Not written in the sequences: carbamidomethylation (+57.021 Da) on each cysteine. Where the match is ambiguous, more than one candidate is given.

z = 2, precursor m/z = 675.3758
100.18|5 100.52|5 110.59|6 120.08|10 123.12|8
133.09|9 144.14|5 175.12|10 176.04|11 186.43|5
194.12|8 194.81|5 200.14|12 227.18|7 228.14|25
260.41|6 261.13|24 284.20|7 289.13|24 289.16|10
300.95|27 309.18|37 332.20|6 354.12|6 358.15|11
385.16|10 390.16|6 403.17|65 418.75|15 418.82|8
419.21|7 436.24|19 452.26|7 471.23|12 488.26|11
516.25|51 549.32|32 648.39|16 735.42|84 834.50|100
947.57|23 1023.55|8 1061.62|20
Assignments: y1 at 175.12, y2 at 289.16, y3 at 436.24, y4 at 549.32, y5 at 648.39, y6 at 735.42, y7 at 834.50, y8 at 947.57, y9 at 1061.62, b1 at 176.04, b2 at 289.13, b3 at 403.17, b4 at 516.25, y3-NH3 at 419.21, b3-H2O at 385.16, b4-CH4SO at 452.26, a2 at 261.13, a4 at 488.26, IN-CO internal at 200.14, IN internal at 228.14, imm F at 120.08
Peptide call: [Formyl]-M[Oxidation]INIVSVLFNR (prob. 0.90)
Modifications: formylation on the N-terminus and oxidation on M1
Molecular formula: C60H100N16O17S
Error: +14.6 ppm
Share of listed intensity explained: 73%
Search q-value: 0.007
Organism: Brochothrix thermosphacta

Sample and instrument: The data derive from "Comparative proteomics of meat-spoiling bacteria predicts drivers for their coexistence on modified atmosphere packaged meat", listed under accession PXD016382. The sample: material: bacterial cells; medium: meat simulation medium; time: exponential growth phase. Digestion protease: trypsin. The instrument was Q Exactive HF-X, and the fragmentation method was HCD.